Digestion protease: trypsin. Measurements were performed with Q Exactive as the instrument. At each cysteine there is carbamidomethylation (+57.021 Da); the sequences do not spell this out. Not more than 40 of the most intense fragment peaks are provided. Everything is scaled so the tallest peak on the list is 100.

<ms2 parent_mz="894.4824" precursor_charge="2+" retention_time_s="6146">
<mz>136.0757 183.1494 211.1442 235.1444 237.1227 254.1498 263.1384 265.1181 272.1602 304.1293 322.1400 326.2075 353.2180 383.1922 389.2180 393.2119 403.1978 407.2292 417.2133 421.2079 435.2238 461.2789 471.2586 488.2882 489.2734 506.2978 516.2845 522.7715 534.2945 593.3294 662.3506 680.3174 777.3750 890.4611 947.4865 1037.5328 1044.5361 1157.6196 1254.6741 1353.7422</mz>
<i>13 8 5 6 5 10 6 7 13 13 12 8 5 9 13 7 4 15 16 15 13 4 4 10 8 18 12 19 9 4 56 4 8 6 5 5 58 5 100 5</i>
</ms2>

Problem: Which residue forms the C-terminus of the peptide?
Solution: K (lysine).

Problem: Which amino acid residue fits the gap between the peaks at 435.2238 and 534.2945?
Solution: Measured gap 99.0707 versus residue mass 99.0684: a match to valine (V).

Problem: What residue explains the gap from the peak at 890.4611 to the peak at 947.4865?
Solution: Measured gap 57.0254 versus residue mass 57.0215: a match to glycine (G).

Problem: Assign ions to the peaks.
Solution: 662.3506 y6+ | 777.3750 y7+ | 890.4611 y8+ | 947.4865 y9+ | 1044.5361 y10+ | 522.7715 y10++ | 1157.6196 y11+ | 1254.6741 y12+ | 1353.7422 y13+ | 272.1602 b3+ | 435.2238 b4+ | 534.2945 b5+ | 254.1498 b3-H2O+ | 417.2133 b4-H2O+ | 516.2845 b5-H2O+ | 407.2292 a4+ | 506.2978 a5+ | 183.1494 int(PL-CO) | 211.1442 int(PL) | 235.1444 int(YV-CO) | 237.1227 int(TY-CO) | 263.1384 int(YV) | 265.1181 int(TY) | 304.1293 int(GTY-H2O) | 322.1400 int(GTY) | 383.1922 int(PGID) | 421.2079 int(GTYV) | 593.3294 int(PLPGID) | 136.0757 Y immonium

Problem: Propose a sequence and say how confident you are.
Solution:
* LGTYVPLPGIDPEAFAK: confident, 99%

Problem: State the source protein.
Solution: Protein translocase subunit SecY (prlA, A0A9W6GWT5, Methylocystis echinoides), residues 39 to 55; the same sequence is also encoded elsewhere (other genes: 1).

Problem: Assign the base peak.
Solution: m/z 1254.6741 is labelled y12+, which refers to the last 12 residues (PLPGIDPEAFAK), charge 1+.

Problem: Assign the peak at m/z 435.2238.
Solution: Ion b4+ is the peak at m/z 435.2238: the first 4 residues (LGTY), charge 1+.

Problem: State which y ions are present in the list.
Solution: y6, y7, y8, y9, y10, y11, y12 and y13.